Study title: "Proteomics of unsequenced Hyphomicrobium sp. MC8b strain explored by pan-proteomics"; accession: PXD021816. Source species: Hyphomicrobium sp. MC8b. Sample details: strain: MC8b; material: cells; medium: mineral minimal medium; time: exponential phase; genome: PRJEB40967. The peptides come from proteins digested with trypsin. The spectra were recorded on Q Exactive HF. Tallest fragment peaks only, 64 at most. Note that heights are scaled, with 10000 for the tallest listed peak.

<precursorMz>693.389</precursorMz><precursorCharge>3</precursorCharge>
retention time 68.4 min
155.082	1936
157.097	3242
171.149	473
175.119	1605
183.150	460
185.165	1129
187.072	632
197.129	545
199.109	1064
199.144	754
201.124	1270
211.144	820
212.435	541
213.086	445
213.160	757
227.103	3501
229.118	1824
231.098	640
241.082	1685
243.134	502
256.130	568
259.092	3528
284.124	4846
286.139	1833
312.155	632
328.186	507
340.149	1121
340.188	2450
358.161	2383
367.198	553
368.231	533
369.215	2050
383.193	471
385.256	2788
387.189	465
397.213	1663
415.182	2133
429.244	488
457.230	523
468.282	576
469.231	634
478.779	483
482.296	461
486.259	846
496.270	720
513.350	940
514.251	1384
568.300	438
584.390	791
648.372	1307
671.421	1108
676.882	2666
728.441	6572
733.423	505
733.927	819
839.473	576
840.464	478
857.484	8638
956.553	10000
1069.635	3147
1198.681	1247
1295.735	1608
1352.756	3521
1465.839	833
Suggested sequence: GVEEVVIGPE[+14.0157]VVEGSAKPLR
Confidence in the match: 0.60
Peak assignments: 155.082 is internal-GP; 157.097 is b2; 171.149 is internal-VV-CO; 175.119 is y1; 183.150 is internal-PL-CO; 185.165 is internal-VI-CO; 187.072 is internal-EG; 199.144 is internal-VV; 201.124 is internal-VE-CO; 211.144 is internal-PL; 213.160 is internal-VI; 229.118 is internal-VE; 231.098 is internal-EE-CO; 241.082 is internal-EE-H2O; 243.134 is internal-E[+14.0157]V; 259.092 is internal-EE; 286.139 is b3; 328.186 is internal-EVV; 340.149 is internal-VEE-H2O; 340.188 is internal-PE[+14.0157]V; 358.161 is internal-VEE; 368.231 is y3-NH3; 385.256 is y3; 387.189 is a4; 415.182 is b4; 429.244 is y8²⁺; 457.230 is internal-VEEV; 478.779 is y9²⁺; 486.259 is a5; 513.350 is y4; 514.251 is b5; 568.300 is internal-PE[+14.0157]VVE; 584.390 is y5; 648.372 is y12²⁺; 671.421 is y6; 676.882 is y13²⁺; 728.441 is y7; 733.423 is y14²⁺; 733.927 is y14²⁺ 13C; 839.473 is y8-H2O; 840.464 is y8-NH3; 857.484 is y8; 956.553 is y9; 1198.681 is y11; 1295.735 is y12; 1352.756 is y13; 1465.839 is y14